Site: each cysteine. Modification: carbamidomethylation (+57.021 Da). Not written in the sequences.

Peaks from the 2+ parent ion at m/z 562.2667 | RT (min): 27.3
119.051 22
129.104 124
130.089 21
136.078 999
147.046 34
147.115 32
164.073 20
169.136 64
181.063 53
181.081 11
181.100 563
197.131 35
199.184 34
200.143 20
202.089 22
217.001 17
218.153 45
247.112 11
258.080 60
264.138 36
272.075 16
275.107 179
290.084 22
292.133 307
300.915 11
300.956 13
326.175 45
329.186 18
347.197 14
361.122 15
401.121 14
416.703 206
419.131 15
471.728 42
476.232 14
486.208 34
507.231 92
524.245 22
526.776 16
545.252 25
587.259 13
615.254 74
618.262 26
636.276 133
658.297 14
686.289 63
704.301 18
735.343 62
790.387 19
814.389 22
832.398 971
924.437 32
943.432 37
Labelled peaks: 147.115 (y1 +K), 218.153 (y2 +A), 347.197 (y3 +E), 507.231 (y4 +C), 636.276 (y5 +E), 735.343 (y6 +V), 832.398 (y7 +P), 416.703 (y7 2+), 292.133 (b2 +YQ), 129.104 (y1-H2O), 130.089 (y1-NH3), 200.143 (y2-H2O), 329.186 (y3-H2O), 618.262 (y5-H2O), 814.389 (y7-H2O), 943.432 (y8-NH3), 471.728 (y8-H2O 2+), 275.107 (b2-NH3), 264.138 (a2), 169.136 (internal PV-CO), 197.131 (internal PV), 272.075 (internal EC-H2O), 290.084 (internal EC), 326.175 (internal PVE), 361.122 (internal CEA), 401.121 (internal ECE-H2O), 419.131 (internal ECE), 486.208 (internal PVEC), 615.254 (internal PVECE), 686.289 (internal PVECEA), 136.078 (Y immonium)
Leading candidate: YQPVECEAK - confident, 99%
Mass error: +15.4 ppm
Explained intensity: 78%
Backbone bonds with an ion: 7 of 8
Taxon: Brochothrix thermosphacta
Stretches of unproven order: Y1-Q2

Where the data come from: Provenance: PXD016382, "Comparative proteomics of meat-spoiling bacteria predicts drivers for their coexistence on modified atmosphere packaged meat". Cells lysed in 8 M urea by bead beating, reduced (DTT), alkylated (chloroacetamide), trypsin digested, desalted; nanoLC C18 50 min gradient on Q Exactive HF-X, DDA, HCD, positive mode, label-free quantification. Sample details: material: bacterial cells; medium: meat simulation medium; time: exponential growth phase. Cleavage enzyme: trypsin. Fragmentation by HCD; spectra measured on Q Exactive HF-X.